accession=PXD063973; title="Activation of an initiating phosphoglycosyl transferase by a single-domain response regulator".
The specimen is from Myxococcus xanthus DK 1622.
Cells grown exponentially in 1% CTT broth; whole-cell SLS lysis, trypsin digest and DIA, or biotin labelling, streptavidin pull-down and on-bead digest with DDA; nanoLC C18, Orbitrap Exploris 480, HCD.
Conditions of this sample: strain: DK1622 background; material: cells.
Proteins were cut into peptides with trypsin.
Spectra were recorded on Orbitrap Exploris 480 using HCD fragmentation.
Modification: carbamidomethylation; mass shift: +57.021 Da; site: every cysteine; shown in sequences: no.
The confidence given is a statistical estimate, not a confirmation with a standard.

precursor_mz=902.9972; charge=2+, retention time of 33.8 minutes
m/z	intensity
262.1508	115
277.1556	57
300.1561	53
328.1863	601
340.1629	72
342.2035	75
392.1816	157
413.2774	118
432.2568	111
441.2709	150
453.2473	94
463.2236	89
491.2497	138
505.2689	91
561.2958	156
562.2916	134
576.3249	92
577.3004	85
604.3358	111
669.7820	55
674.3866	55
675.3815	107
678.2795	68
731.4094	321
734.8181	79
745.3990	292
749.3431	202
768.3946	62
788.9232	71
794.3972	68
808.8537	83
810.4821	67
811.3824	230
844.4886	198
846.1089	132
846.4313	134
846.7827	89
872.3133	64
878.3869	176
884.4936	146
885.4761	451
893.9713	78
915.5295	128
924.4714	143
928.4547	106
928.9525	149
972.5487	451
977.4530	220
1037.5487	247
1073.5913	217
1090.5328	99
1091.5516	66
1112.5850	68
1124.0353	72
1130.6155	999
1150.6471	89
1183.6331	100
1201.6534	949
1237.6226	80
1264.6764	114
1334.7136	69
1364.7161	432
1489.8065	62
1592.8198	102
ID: VLDLYAGTGALGLEAVSR
Estimated confidence: 99%
PTMs: none; Formula: C80H133N21O26; Monoisotopic mass: 1803.9731 Da; Precursor mass error: +3.8 ppm; Organism: Myxococcus xanthus; Neutral mass: 1803.980 Da; Residues whose order the peaks leave open: V1-L2, A15-V16, S17-R18
Fragment annotation:
  262.1508 y2
  277.1556 internal LY
  300.1561 internal GLE
  328.1863 b3
  342.2035 internal LDL
  392.1816 internal DLY
  413.2774 a4
  432.2568 y4
  441.2709 b4
  505.2689 internal LDLY
  561.2958 y5
  604.3358 b5
  674.3866 y6
  731.4094 y7
  844.4886 y8
  915.5295 y9
  972.5487 y10
  1073.5913 y11
  1130.6155 y12
  1183.6331 y13-H2O
  1201.6534 y13
  1364.7161 y14
  1592.8198 y16
Probable second peptide in the scan: DISPQNILISYEGEVK [z=2] - y7 811.3824, y8 924.4714, y9 1037.5487, y11 1264.6764